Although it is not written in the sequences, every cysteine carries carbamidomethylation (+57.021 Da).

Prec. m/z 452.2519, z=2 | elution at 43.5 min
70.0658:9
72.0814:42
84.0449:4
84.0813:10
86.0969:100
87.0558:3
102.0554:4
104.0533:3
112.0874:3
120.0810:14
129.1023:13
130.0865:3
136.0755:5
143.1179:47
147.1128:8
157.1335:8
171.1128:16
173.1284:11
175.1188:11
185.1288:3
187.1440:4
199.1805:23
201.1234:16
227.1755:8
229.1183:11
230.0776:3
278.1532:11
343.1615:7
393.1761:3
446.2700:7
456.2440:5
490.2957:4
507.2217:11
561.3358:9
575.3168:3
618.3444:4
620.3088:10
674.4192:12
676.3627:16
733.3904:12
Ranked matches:
* AVLLNDMK [very high]
Calculated mass: 902.4895 Da
Intensity explained: 68%
Bonds covered: 6 of 7
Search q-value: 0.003
Source protein: Uncharacterized protein (DPMN_097163, A0A9D4LA25)
Taxon: Dreissena polymorpha
Neutral mass: 902.489 Da
Order not fixed by the main ion series: A1-V2
Peak annotations:
147.1128 y1+
278.1532 y2+
393.1761 y3+
507.2217 y4+
620.3088 y5+
733.3904 y6+
171.1128 b2+
129.1023 y1-H2O+
130.0865 y1-NH3+
143.1179 a2+
199.1805 LL-CO internal
227.1755 LL internal
230.0776 ND internal
343.1615 LND internal
456.2440 LLND internal
72.0814 immonium V
84.0813 immonium K-NH3
86.0969 immonium L/I
87.0558 immonium N
104.0533 immonium M

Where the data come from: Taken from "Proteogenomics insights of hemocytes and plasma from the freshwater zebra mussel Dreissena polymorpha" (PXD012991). The sample originates from Dreissena polymorpha. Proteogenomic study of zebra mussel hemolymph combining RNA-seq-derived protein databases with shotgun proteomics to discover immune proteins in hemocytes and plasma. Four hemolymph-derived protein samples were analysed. Proteolysis: trypsin. Which instrument? Q Exactive.